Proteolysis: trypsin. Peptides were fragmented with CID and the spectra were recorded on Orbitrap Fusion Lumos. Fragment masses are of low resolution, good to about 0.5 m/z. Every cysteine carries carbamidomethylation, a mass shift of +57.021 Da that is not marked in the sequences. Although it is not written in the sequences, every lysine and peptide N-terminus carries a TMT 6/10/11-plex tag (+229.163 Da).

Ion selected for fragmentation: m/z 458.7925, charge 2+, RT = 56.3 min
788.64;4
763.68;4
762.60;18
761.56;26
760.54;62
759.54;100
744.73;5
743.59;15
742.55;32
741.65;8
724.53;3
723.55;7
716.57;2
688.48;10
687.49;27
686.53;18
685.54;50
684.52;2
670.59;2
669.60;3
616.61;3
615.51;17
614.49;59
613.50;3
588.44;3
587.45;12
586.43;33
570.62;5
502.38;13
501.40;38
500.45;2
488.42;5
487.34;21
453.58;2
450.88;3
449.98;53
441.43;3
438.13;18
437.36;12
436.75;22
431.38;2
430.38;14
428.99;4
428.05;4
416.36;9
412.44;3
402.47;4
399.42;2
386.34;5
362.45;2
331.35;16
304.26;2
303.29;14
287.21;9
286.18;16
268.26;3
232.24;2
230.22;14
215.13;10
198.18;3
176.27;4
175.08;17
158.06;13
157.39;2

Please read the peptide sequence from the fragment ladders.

Precursor m/z = 458.7925, charge = 2+, neutral mass = 915.570 Da.

The y series goes from the C-terminus, and its starting value is water plus a proton (19.018):
y1 175.08: +156.06 = R
y2 232.24: +57.16 = G
y4 416.36: +184.12 = perhaps A + L/I, or P + S (order unknown)
y5 487.34: +70.98 = A
y6 586.43: +99.09 = V
Delta mass, final y ion to intact peptide (MH+): 330.15 = T with the terminal +229.16

b ions in order from the N-terminus, measured from a proton (1.007):
b1 331.35: +330.34 = T with the terminal +229.16
b2 430.38: +99.03 = V
b3 501.40: +71.02 = A
b4 614.49: +113.09 = L/I
b5 685.54: +71.05 = A
b6 742.55: +57.01 = G
The whole peptide (MH+ - H2O) lies 156.02 above the last b ion, matching R

The matched sequence, TVAIAGR, has a theoretical mass of 915.570 Da. The steps do not tell L from I, so the letters chosen there are not shown by the ladders.

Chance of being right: 0.99
Ion assignments: y1 175.08 | y2-NH3 215.13 | y2 232.24 | y3-NH3 286.18 | y3 or a1 303.29 | b1 331.35 | b2-H2O 412.44 | y4 416.36 | b2 430.38 | b2 13C 431.38 | prec-H2O++ 449.98 | y5 487.34 | y5 13C 488.42 | b3 501.40 | b3 13C 502.38 | y6 586.43 | y6 13C 587.45 | b4 614.49 | b4 13C 615.51 | b5 685.54 | b5 13C 686.53 | b6 742.55 | b6 13C 743.59